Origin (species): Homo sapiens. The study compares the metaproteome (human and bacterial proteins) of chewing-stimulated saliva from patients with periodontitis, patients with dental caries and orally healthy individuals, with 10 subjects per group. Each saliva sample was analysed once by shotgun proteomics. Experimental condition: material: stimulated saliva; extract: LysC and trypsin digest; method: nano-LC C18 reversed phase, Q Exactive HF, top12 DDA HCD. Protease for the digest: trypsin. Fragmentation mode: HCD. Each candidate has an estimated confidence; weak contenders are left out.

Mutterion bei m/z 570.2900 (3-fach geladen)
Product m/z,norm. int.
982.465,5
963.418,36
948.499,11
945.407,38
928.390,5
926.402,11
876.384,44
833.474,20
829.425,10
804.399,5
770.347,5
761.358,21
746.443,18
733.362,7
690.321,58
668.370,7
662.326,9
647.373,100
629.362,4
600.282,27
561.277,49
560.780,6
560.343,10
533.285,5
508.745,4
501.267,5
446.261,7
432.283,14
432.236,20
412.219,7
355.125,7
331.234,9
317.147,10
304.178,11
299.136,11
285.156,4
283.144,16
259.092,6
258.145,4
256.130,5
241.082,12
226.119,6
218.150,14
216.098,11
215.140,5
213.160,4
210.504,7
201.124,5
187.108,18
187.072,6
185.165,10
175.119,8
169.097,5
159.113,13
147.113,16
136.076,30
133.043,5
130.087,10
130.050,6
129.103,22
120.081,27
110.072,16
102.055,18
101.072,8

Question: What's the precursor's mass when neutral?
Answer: 1707.848 Da, i.e. (m/z − 1.00728) × 3.

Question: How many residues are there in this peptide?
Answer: The peptide is 15 residues long.

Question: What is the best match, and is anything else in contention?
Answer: RFQEEADSVSQTLAK, probability 99%

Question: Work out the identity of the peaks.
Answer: y1 = 147.113, y2 = 218.150, y3 = 331.234, y4 = 432.283, y5 = 560.343, y6 = 647.373, y7 = 746.443, y8 = 833.474, y9 = 948.499, b2 = 304.178, b3 = 432.236, b4 = 561.277, b5 = 690.321, b6 = 761.358, b7 = 876.384, b8 = 963.418, y1-H2O = 129.103, y1-NH3 = 130.087, y2-NH3 = 201.124, y6-H2O = 629.362, y10-H2O++ = 501.267, b8-H2O = 945.407, a4 = 533.285, a5 = 662.326, a6 = 733.362, int SV-CO = 159.113, int SV-H2O = 169.097, int AD = 187.072, int SV = 187.108, int TL = 215.140, int SQ = 216.098, int EE-H2O = 241.082, int EE = 259.092, int SQT-H2O = 299.136, int SQT = 317.147, Q immonium = 101.072, E immonium = 102.055, F immonium = 120.081

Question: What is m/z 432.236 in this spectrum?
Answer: The ion observed at m/z 432.236 is b3. It represents the first 3 residues (RFQ), charge 1+.

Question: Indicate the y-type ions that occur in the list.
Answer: y1, y2, y3, y4, y5, y6, y7, y8 and y9.

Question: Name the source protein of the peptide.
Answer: Envoplakin (EVPL, Q92817), residues 337 to 351.

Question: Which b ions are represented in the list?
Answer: b2, b3, b4, b5, b6, b7 and b8.